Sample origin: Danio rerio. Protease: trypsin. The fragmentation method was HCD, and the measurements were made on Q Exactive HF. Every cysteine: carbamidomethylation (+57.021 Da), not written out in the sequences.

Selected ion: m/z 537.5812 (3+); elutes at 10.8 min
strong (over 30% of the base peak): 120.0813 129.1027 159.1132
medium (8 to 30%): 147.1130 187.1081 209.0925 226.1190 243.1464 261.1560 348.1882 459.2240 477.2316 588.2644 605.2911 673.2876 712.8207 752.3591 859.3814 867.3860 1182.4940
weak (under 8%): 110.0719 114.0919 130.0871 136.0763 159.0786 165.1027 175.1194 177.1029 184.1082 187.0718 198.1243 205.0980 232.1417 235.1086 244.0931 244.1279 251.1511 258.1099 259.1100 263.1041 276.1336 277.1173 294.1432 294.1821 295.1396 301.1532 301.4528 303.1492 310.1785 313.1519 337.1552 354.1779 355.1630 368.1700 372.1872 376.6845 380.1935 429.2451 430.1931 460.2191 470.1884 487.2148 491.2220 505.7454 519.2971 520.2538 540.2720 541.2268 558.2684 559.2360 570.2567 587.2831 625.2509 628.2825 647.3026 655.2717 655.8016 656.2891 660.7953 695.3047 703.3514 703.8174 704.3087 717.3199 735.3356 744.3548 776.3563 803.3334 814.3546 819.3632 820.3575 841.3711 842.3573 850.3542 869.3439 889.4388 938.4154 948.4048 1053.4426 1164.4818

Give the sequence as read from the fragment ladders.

From precursor m/z 537.5812 and charge 3+, the neutral mass comes to 1609.722 Da.

y ladder as read from the C-terminus, with water plus a proton (19.018) as the base:
y1 147.1130: +128.0952 = K
y2 261.1560: +114.0430 = N
y3 348.1882: +87.0322 = S
y4 477.2316: +129.0434 = E
y5 605.2911: +128.0595 = Q
y6 752.3591: +147.0680 = F
y7 867.3860: +115.0269 = D
y8 938.4154: +71.0294 = A
y9 1053.4426: +115.0272 = D
y10 1182.4940: +129.0514 = E
Step from the last y ion to MH+: 428.24 = a gap, not read here

From the N-terminus, the b series, with one proton (1.007) as its origin:
b2 187.1081: +186.1008 = tentatively S + V, order unknown
b3 301.1532: +114.0451 = N
b4 429.2451: +128.0919 = K
b 744.3548: +315.1097 = tentatively E + W, order unknown
b 859.3814: +115.0266 = D

That gives {186.1008}NKEDADFQESNK; these steps do not settle the rest.

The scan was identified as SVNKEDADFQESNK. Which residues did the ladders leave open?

Gap 186.1008 -> SV (186.100)
The peptide's calculated mass is 1609.722 Da.

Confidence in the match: almost certain
Peaks accounted for: [(159.1132, "a2"), (120.0813, "Imm-F"), (129.1027, "y1-H2O"), (477.2316, "y4"), (859.3814, "b8"), (588.2644, "y5-NH3"), (605.2911, "y5"), (187.1081, "b2"), (348.1882, "y3"), (752.3591, "y6"), (712.8207, "y12++"), (243.1464, "y2-H2O"), (459.2240, "y4-H2O"), (147.1130, "y1"), (867.3860, "y7"), (261.1560, "y2"), (1182.4940, "y10"), (704.3087, "y12-NH3++"), (1053.4426, "y9"), (487.2148, "internal NKED"), (587.2831, "y5-H2O"), (235.1086, "internal DF-CO"), (130.0871, "y1-NH3"), (372.1872, "internal NKE"), (294.1432, "y5-H2O++"), (276.1336, "internal FQ"), (376.6845, "y6++"), (744.3548, "b7"), (655.8016, "y11++"), (938.4154, "y8"), (244.1279, "y2-NH3"), (1164.4818, "y10-H2O"), (656.2891, "b6-NH3"), (842.3573, "b8-NH3"), (187.0718, "internal DA"), (841.3711, "b8-H2O"), (368.1700, "y6-NH3++"), (354.1779, "internal NKE-H2O"), (258.1099, "internal QE"), (735.3356, "y6-NH3"), (429.2451, "b4"), (850.3542, "y7-NH3"), (301.1532, "b3"), (263.1041, "internal DF"), (430.1931, "b8++"), (703.8174, "y12-H2O++"), (303.1492, "y5++"), (159.0786, "internal DA-CO")]